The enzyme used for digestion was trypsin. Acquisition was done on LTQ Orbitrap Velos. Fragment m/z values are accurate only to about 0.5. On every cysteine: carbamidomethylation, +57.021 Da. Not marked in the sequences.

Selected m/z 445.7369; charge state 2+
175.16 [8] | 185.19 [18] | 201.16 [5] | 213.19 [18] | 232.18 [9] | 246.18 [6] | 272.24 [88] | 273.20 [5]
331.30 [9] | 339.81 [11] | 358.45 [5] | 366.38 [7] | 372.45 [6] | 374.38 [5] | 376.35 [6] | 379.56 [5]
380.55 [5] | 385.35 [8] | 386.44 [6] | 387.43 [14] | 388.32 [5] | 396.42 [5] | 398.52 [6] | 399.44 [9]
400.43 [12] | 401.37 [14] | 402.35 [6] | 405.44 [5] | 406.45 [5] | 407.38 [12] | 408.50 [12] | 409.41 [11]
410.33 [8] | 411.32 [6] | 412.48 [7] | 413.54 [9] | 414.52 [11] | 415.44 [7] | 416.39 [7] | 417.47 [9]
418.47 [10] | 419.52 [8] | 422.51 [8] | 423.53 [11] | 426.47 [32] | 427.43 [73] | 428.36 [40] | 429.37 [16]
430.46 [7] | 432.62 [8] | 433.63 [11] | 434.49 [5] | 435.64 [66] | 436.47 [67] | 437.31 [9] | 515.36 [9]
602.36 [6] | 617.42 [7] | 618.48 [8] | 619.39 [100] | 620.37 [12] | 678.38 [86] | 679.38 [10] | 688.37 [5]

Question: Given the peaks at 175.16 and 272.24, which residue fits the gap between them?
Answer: With a residue mass of 97.05, proline (P) matches the gap of 97.08.

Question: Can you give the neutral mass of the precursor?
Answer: The neutral mass is 889.459 Da, from (m/z − 1.00728) × 2.

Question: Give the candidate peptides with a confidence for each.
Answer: VIYQDPR - almost certain

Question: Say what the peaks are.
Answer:
619.39 → b5
272.24 → y2
678.38 → y5
436.47 → parent-H2O++
213.19 → b2
185.19 → a2
620.37 → b5 iso1
339.81 → y5++
679.38 → y5 iso1
515.36 → y4
175.16 → y1
602.36 → b5-NH3
376.35 → b3
688.37 → a6